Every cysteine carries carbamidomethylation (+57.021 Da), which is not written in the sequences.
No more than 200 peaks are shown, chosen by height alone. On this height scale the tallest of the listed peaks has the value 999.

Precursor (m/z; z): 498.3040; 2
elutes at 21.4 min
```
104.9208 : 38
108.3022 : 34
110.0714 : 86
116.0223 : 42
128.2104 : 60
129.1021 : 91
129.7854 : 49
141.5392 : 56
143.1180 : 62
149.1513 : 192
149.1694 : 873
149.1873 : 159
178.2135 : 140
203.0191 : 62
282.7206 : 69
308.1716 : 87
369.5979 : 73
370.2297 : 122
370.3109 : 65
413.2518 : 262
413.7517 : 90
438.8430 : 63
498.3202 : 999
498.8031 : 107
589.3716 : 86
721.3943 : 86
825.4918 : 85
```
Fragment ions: 110.0714 imm. H; 129.1021 y1-H2O; 143.1180 a2; 308.1716 b3; 413.2518 y7++; 413.7517 y7++ 13C; 589.3716 y5; 721.3943 b7; 825.4918 y7
Top hit: AVHVTNVKK (confidence 98%)
PTMs: none; Elemental formula: C44H78N14O12; Calculated monoisotopic mass: 994.5924 Da; Precursor error: +1.1 ppm; Matched intensity: 23%; Backbone bonds with an ion: 4 of 8; Taxon: Macaca mulatta; Neutral mass: 994.593 Da; Order not shown by the fragments: A1-V2, T5-V7

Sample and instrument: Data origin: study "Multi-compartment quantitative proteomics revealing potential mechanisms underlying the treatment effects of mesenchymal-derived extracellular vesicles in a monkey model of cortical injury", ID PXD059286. This sample is of Macaca mulatta origin. Peptides were generated by digestion with trypsin. Peptides were fragmented with HCD and the spectra were recorded on Orbitrap Fusion Lumos.